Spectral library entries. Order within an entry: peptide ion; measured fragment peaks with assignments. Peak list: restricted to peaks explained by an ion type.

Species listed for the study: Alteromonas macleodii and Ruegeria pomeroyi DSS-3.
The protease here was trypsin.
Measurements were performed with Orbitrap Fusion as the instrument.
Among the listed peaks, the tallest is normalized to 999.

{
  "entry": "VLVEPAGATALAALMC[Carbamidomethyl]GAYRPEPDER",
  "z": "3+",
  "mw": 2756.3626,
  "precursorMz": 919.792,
  "peaks": [[169.097,92,"PA internal"],[175.119,195,"y1"],[185.165,560,"a2"],[201.123,114,"VE-28 internal"],[213.159,999,"b2"],[226.118,111,"PAG internal"],[229.118,200,"VE internal"],[297.155,90,"PAGA internal"],[304.161,910,"y2"],[312.228,259,"b3"],[342.202,103,"LVE internal"],[398.203,40,"PAGAT internal"],[413.276,56,"a4"],[441.272,82,"b4"],[469.236,39,"PAGATA internal"],[516.240,141,"y4"],[742.334,82,"y6"],[832.882,65,"y14^2+"],[833.376,74,"y14^2+ iso1"],[868.394,129,"y15^2+"],[924.939,94,"y16^2+"],[960.457,97,"y17^2+"],[1010.984,133,"y18^2+"],[1011.483,187,"y18^2+ iso1"],[1046.504,56,"y19^2+"],[1075.012,137,"y20^2+"],[1110.529,110,"y21^2+"],[1150.546,59,"y22-17^2+"],[1159.056,743,"y22^2+"],[1223.583,159,"y23^2+"],[1273.120,128,"y24^2+"]]
}
Match confidence: secure

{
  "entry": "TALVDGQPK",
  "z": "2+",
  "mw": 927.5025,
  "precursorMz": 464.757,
  "peaks": [[157.133,141,"AL-28 internal"],[158.092,139,"GQ-28 internal"],[173.055,37,"DG internal"],[173.092,798,"b2"],[185.129,152,"AL internal"],[185.165,301,"LV-28 internal"],[186.087,113,"GQ internal"],[213.159,112,"LV internal"],[215.101,48,"VD internal"],[226.120,52,"QP internal"],[226.154,178,"y2-18"],[244.165,999,"y2"],[286.176,201,"b3"],[301.114,106,"DGQ internal"],[328.185,44,"LVD internal"],[354.212,36,"y3-18"],[355.198,50,"y3-17"],[400.180,59,"VDGQ internal"],[429.245,307,"y4"],[544.272,628,"y5"],[643.339,594,"y6"],[756.424,434,"y7"],[827.457,54,"y8"]]
}
Match confidence: secure